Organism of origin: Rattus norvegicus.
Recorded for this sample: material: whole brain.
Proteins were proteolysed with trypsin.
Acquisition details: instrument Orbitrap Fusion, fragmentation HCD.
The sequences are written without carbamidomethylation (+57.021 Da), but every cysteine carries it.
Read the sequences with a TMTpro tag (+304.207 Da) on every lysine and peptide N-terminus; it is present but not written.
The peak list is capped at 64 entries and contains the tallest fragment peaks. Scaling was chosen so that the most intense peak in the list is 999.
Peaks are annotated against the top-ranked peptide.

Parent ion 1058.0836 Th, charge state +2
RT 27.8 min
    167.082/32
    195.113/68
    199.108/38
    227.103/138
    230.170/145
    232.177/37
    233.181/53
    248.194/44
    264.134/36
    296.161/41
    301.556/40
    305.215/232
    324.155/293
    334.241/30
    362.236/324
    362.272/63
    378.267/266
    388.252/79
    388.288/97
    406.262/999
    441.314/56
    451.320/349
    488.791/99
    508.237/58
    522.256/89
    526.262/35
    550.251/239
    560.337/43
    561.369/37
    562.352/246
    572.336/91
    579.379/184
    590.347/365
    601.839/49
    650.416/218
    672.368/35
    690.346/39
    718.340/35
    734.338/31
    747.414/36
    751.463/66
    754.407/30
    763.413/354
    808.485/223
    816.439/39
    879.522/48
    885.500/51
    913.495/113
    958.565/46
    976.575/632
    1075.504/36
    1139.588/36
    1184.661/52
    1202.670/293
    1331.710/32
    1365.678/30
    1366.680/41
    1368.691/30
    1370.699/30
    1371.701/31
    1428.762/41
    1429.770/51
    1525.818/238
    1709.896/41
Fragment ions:
451.32: y1 +K
579.38: y2 +Q
650.42: y3 +A
751.46: y4 +T
808.49: y5 +G
879.52: y6 +A
976.58: y7 +P
488.79: y7²⁺
1202.67: y9 +PE
601.84: y9²⁺
1331.71: y10 +E
1428.76: y11 +P
1525.82: y12 +P
763.41: y12²⁺
1709.90: y14 +PS
406.26: b1 +T
590.35: b3 +PS
913.50: b6 +PPE
1139.59: b8 +PE
561.37: y2-H2O
958.57: y7-H2O
1184.66: y9-H2O
754.41: y12-H2O²⁺
572.34: b3-H2O
378.27: a1
562.35: a3
885.50: a6
195.11: PP internal
199.11: PE-CO internal
227.10: PE internal
324.16: PPE internal
508.24: PSPPE internal
526.26: PAGTAQ internal
550.25: PPEPE internal
305.22: tag ion
1429.77: y11 M+1
Hits:
* TPSPPEPEPAGTAQK - firm
Calculated mass: 2114.1505 Da
Matched intensity: 80%
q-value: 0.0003
Precursor neutral mass: 2114.153 Da
Residues whose order the peaks leave open: P2-S3, P7-E8